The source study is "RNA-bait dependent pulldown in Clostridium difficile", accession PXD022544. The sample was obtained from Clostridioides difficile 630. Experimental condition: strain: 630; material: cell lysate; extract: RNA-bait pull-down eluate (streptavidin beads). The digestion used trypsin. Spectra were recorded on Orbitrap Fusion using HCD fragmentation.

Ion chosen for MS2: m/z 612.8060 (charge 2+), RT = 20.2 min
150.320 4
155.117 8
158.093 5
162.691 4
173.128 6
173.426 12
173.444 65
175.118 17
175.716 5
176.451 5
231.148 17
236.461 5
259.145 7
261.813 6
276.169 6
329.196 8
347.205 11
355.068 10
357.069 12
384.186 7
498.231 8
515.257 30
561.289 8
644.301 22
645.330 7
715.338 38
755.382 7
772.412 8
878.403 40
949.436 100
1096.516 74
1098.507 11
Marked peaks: 175.118 is y1 +R, 515.257 is y5, 644.301 is y6 +E, 715.338 is y7 +A, 878.403 is y8 +Y, 949.436 is y9 +A, 1096.516 is y10 +F, 276.169 is b2 +KF, 347.205 is b3 +A, 384.186 is b7^2+, 158.093 is y1-NH3, 498.231 is y5-NH3, 259.145 is b2-NH3, 329.196 is b3-H2O
Matches:
* KFAYAEGGPER, probability 0.99
Calculated mass: 1223.5935 Da; Explained intensity: 65%; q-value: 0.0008; Neutral mass: 1223.597 Da